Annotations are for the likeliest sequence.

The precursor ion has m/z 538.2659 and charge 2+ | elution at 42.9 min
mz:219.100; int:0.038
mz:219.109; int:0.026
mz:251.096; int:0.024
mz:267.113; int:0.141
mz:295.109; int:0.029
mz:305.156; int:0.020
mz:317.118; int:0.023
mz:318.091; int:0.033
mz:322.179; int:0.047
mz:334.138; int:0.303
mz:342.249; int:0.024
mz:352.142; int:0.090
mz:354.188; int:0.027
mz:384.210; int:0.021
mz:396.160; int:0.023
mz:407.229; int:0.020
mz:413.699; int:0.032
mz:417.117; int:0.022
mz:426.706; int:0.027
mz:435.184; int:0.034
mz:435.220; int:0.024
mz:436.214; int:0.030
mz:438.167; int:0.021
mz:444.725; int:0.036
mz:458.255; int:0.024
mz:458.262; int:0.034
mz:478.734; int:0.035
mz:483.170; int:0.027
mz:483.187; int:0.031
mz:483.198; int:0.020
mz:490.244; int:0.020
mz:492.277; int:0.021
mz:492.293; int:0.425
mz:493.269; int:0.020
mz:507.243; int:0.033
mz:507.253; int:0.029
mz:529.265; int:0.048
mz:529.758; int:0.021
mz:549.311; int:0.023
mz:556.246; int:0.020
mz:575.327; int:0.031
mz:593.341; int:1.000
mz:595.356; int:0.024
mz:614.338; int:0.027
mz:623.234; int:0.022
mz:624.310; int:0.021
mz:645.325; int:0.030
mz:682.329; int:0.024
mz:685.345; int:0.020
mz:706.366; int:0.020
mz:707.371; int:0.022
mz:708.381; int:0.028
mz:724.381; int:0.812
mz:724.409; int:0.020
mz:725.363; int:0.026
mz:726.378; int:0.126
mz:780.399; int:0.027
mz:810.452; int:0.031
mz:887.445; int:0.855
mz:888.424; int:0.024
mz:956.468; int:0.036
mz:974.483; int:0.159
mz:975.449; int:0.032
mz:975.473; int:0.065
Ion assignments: int YM at 295.109, b3-18 at 334.138, int YMT at 396.160, y7-18(2+) at 435.220, y8-18(2+) at 478.734, b4 at 483.187, y4 at 492.293, prec-18(2+) at 529.265, prec-17(2+) at 529.758, y5-18 at 575.327, y5 at 593.341, y6-18 at 706.366, y6 at 724.381, y7 at 887.445, y8-18 at 956.468, y8 at 974.483
ID: TSYMTGIFR
Match confidence: 0.99
Other contenders: none close
Formula: C48H74N12O14S | Calculated mass: 1074.5168 Da | Share of listed intensity explained: 71% | Backbone bonds with an ion: 5 of 8 | Protein match: GTP cyclohydrolase 1 (folE, A0ABY6HWY0) | Measured neutral mass: 1074.517 Da | Order taken from the database: G6-R9

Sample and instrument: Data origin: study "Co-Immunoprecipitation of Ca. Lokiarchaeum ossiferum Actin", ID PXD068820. The analysed material came from Candidatus Lokiarchaeum ossiferum. The sample: material: formaldehyde-crosslinked cell lysate; treatment: anti-Lokiactin antibody pull-down; extract: immunoprecipitation, on-bead digest. Enzymatic digestion was performed using trypsin. Note that the instrument was timsTOF HT.